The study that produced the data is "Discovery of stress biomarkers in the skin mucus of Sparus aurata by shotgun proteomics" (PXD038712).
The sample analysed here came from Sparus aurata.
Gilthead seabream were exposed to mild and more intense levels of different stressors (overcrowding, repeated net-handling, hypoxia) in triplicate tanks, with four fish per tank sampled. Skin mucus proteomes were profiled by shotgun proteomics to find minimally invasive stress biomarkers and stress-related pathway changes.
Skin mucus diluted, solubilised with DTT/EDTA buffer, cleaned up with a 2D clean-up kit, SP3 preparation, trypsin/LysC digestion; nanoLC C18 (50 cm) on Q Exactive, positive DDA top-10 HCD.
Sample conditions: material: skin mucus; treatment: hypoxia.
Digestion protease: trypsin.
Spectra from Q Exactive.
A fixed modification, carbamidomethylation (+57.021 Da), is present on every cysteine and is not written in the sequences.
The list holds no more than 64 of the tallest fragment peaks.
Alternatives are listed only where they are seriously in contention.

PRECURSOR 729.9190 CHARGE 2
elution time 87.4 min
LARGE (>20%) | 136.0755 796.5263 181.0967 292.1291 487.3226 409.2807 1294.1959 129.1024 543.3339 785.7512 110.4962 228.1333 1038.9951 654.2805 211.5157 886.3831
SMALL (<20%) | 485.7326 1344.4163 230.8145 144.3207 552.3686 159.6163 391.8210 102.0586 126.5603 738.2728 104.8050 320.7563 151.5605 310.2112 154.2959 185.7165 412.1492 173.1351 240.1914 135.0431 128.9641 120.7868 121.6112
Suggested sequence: YQQSGVPLVVLAGK, 60%
Precursor neutral mass: 1457.823 Da
Fragment ions: 129.1024 y1-H2O | 136.0755 immonium Y | 292.1291 b2 | 310.2112 VPL internal | 409.2807 VPLV internal | 487.3226 y5 | 796.5263 y8